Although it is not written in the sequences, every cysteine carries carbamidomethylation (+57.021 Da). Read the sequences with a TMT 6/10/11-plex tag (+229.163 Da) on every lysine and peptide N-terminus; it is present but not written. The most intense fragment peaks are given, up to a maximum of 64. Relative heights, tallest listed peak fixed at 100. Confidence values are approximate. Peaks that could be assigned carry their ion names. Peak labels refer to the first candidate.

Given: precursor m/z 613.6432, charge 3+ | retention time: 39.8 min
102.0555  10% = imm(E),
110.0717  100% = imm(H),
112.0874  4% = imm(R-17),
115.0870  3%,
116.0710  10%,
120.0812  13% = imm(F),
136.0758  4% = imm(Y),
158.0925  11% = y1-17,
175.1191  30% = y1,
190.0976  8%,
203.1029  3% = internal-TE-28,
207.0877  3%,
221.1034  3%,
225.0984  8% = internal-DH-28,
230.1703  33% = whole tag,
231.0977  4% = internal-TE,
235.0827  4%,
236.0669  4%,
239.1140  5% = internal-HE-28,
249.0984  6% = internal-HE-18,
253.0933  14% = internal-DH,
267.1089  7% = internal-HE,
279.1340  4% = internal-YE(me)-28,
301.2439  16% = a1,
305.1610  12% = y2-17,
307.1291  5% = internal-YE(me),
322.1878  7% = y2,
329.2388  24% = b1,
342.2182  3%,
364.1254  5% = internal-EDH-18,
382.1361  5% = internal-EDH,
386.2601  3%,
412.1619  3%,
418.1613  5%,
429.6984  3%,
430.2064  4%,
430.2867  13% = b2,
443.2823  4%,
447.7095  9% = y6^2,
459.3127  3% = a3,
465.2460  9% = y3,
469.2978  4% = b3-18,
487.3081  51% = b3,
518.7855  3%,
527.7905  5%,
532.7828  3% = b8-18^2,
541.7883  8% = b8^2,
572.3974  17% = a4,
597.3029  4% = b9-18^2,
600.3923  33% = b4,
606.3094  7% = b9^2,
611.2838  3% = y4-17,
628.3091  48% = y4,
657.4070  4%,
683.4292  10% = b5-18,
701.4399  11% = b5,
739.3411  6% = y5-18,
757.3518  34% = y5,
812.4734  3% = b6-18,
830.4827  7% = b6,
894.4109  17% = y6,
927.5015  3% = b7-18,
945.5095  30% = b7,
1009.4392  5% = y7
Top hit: VTGLTEDHEYE(me)FR
Reliability: fairly confident, 90%
Could also be: -
PTMs: methylation on E11
Elemental formula: C79[13C]4H124N19[15N]O27
Intensity explained: 90%
Bond coverage: 12 of 12
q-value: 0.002
Protein: Titin (Ttn, A2ASS6)
Protein positions: 25669-25681
Organism: Mus musculus
Measured neutral mass: 1837.908 Da

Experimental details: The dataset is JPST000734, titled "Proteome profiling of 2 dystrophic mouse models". The sample was prepared from Mus musculus. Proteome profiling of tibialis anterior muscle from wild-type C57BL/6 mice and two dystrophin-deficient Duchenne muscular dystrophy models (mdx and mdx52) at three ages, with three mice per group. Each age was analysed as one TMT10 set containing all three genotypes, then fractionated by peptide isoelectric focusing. The sample was digested using trypsin. Fragmentation: HCD; instrument: Q Exactive.